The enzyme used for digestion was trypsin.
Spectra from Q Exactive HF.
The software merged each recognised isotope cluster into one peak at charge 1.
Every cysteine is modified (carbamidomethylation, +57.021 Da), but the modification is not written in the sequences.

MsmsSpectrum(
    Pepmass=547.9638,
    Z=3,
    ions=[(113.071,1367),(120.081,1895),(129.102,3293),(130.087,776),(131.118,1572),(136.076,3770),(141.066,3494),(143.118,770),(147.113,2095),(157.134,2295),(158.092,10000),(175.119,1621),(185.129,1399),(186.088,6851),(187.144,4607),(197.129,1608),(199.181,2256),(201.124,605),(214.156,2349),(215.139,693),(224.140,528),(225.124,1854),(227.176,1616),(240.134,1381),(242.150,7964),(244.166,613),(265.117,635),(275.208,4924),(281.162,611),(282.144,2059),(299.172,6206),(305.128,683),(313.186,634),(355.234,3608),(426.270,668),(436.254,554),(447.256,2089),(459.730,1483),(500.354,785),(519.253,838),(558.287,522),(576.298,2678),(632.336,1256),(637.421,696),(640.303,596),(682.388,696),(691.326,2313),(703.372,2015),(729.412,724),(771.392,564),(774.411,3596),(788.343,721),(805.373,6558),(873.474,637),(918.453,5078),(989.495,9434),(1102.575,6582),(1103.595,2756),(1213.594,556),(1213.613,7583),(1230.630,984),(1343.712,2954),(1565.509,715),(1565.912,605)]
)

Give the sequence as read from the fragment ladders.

The 3+ precursor at m/z 547.9638 corresponds to a neutral mass of 1640.870 Da.

With water plus a proton (19.018) as the starting point, the y ladder from the C-terminus reads:
y1 147.113: +128.095 = K
y2 275.208: +128.095 = K
y4 447.256: +172.048 = a mass that would fit D + G
y5 576.298: +129.042 = E
y6 691.326: +115.028 = D
y7 805.373: +114.047 = N
y8 918.453: +113.080 = L/I
y9 989.495: +71.042 = A
y10 1102.575: +113.080 = L/I
y11 1230.630: +128.055 = Q
y12 1343.712: +113.082 = L/I
The gap from the last y ion to the whole peptide (MH+) is 298.16, which corresponds to unidentified residues

The b series goes from the N-terminus, and its starting value is a proton (1.007):
b2 186.088: +185.081 = a mass that would fit A + N, or G + Q
b3 299.172: +113.084 = L/I

Partial sequence: [185.081 Da]LLQLALNDE[172.048 Da]KK. L = Leu or Ile.

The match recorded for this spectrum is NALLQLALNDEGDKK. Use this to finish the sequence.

185.081 Da is NA, whose residues add up to 185.080.
172.048 Da is GD, whose residues add up to 172.048.
Total: 1640.873 Da calculated, 1640.870 Da from the precursor.

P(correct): 0.99
Labelled peaks: 129.102 (y1-H2O); 130.087 (y1-NH3); 147.113 (y1); 157.134 (internal-AL-CO); 158.092 (a2); 185.129 (internal-AL); 186.088 (b2); 199.181 (internal-LL-CO); 214.156 (internal-LQ-CO); 227.176 (internal-LL); 242.150 (internal-LQ); 275.208 (y2); 281.162 (b3-H2O); 282.144 (b3-NH3); 299.172 (b3); 313.186 (internal-QLA); 355.234 (internal-LLQ); 426.270 (internal-ALLQ); 447.256 (y4); 459.730 (y8(2+)); 558.287 (y5-H2O); 576.298 (y5); 691.326 (y6); 788.343 (y7-NH3); 805.373 (y7); 918.453 (y8); 989.495 (y9); 1102.575 (y10); 1213.613 (y11-NH3); 1230.630 (y11); 1343.712 (y12)